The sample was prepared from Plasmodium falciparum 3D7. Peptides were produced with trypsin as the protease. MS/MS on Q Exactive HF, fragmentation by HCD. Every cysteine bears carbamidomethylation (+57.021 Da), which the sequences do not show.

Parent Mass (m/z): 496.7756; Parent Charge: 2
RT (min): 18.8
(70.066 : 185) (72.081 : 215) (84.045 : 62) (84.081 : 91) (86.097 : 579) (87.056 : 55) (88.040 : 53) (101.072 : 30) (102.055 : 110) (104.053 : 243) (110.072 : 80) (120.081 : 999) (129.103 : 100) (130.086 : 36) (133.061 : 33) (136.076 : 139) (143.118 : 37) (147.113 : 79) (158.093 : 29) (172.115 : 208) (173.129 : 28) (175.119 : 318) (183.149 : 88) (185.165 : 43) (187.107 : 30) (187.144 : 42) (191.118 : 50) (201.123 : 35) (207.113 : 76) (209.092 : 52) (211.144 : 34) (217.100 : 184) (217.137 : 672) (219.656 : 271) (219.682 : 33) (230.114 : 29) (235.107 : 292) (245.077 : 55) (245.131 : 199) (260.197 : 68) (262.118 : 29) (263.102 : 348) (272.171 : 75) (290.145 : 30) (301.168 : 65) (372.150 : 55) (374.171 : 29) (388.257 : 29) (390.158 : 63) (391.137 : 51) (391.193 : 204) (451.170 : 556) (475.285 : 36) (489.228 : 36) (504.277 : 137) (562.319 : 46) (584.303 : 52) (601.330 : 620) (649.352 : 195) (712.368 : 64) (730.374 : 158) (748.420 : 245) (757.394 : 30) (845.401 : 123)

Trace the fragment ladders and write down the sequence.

Converting the precursor at m/z 496.7756 (2+) to neutral mass gives 991.537 Da.

y series (read from the C-terminus; start 19.018, water plus a proton):
y1 147.113: +128.095 = K
y2 260.197: +113.084 = L/I
y? 388.257: +128.060 = a gap that may be Q, or A + G (this step gives no order)
y? 475.285: +87.028 = S
y? 562.319: +87.034 = S
y? 649.352: +87.033 = S
y? 748.420: +99.068 = V
Subtract the last y ion from the whole peptide (MH+): 244.12 = a gap that may be F + P, or L/I + M (this step gives no order)

These singly charged ions give only part of the sequence: [244.12]VSSS[128.060]LK. Read L as L or I.

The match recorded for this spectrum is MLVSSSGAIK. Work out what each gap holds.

244.12: ML, 244.125 by calculation
128.060: GA, 128.059 by calculation
Whole peptide: calculated 991.537 Da, measured 991.537.

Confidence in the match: high
Marked peaks: 72.08 is imm V, 84.08 is imm K-NH3, 86.10 is imm L/I, 104.05 is imm M, 129.10 is y1-H2O, 130.09 is y1-NH3, 147.11 is y1, 217.14 is a2, 245.13 is b2, 260.20 is y2, 388.26 is y4, 475.29 is y5, 562.32 is y6, 649.35 is y7, 748.42 is y8